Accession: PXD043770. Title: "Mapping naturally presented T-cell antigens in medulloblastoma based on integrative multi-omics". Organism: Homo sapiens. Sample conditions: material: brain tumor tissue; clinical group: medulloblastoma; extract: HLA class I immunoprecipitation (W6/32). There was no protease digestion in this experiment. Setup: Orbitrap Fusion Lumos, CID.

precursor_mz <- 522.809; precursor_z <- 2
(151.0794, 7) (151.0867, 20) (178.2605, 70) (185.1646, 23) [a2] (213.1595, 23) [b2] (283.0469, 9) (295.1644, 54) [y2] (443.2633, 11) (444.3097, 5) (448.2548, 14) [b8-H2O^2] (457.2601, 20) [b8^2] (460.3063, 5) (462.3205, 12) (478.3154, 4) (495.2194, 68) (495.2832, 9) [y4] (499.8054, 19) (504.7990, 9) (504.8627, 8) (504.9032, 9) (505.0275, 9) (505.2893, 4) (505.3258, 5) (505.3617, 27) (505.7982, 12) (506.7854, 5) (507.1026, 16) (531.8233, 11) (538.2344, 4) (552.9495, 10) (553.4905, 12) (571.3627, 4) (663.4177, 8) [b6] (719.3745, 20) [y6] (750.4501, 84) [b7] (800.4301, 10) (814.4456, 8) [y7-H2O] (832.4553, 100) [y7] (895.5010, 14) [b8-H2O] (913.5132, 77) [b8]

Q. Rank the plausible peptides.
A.
1) VLLSHLSYL (99%)

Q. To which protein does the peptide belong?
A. Friend leukemia integration 1 transcription factor (FLI1, Q01543), residues 186 to 194.

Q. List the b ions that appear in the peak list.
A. b2, b6, b7 and b8.

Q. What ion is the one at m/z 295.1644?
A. The signal at m/z 295.1644 is annotated y2: the last 2 residues (YL), charge 1+.